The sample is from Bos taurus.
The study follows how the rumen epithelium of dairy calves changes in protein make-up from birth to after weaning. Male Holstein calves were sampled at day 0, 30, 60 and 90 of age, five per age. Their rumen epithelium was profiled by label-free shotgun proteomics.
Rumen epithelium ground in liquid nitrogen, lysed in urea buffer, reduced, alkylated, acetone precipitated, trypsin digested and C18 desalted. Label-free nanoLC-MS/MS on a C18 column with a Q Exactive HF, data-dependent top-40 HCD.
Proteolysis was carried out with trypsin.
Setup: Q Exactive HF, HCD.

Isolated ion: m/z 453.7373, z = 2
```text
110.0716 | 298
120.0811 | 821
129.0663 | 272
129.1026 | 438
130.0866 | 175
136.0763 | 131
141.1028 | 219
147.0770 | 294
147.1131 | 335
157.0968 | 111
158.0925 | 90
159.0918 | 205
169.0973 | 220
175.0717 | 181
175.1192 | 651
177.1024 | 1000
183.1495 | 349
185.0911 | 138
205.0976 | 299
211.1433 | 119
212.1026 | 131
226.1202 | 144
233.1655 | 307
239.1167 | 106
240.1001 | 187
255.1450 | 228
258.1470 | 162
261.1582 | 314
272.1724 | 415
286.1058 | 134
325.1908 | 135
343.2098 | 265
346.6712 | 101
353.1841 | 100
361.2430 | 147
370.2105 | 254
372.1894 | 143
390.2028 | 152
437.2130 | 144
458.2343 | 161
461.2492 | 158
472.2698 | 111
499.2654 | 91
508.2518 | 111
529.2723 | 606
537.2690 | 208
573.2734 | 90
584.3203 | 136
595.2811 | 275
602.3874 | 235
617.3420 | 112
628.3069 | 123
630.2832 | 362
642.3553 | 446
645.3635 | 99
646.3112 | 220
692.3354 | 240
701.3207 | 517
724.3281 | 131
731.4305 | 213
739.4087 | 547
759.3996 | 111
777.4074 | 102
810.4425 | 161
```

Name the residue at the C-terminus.
Lysine [K].

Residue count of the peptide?
7 residues in total.

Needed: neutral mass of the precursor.
905.460 Da; that is (m/z − 1.00728) times 2.

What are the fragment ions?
[(120.08, "imm F"), (129.10, "y1-H2O"), (130.09, "y1-NH3"), (147.11, "y1"), (239.12, "b2-H2O"), (240.10, "b2-NH3"), (261.16, "y2"), (353.18, "b3-NH3"), (370.21, "b3"), (372.19, "y3-H2O"), (390.20, "y3"), (499.27, "b4-H2O"), (537.27, "y4"), (628.31, "b5-H2O"), (646.31, "b5")]

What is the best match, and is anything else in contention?
#1 QQIFENK (prob. 0.95)